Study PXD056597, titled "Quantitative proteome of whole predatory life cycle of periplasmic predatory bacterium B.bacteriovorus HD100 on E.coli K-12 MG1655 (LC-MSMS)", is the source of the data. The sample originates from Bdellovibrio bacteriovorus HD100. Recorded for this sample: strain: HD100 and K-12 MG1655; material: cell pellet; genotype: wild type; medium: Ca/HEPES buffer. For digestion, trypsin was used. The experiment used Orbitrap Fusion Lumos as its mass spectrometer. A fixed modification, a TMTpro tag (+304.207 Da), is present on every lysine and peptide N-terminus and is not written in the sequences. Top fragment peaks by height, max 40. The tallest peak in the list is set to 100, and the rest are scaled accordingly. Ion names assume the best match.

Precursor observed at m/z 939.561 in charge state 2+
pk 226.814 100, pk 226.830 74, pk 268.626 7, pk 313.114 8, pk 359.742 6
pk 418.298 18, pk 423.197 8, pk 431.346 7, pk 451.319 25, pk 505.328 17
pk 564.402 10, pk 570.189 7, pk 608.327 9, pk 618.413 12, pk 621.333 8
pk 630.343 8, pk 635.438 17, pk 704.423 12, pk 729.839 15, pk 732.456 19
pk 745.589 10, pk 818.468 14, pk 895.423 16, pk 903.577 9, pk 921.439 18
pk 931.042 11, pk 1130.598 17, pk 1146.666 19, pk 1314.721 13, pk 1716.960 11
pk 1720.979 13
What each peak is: b_1 at 418.30, y_1 at 451.32, b_2 at 505.33, y_2 at 564.40, b_3 at 618.41, y_3 at 635.44, b_4 at 732.46, prec-NH3^2 at 931.04, b_8 at 1130.60, y_8 at 1146.67, b_10 at 1314.72
Candidate: LSINPADDIALK
Confidence in the match: high
Runners-up: none found
Modifications: only the fixed ones
Elemental formula: C72[13C]14H146N16[15N]4O25
Matched intensity: 33%
Bonds covered: 8 of 11
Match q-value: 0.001
From protein: DNA 3'-5' helicase (pcrA, Q6MI36)
Precursor neutral mass: 1877.107 Da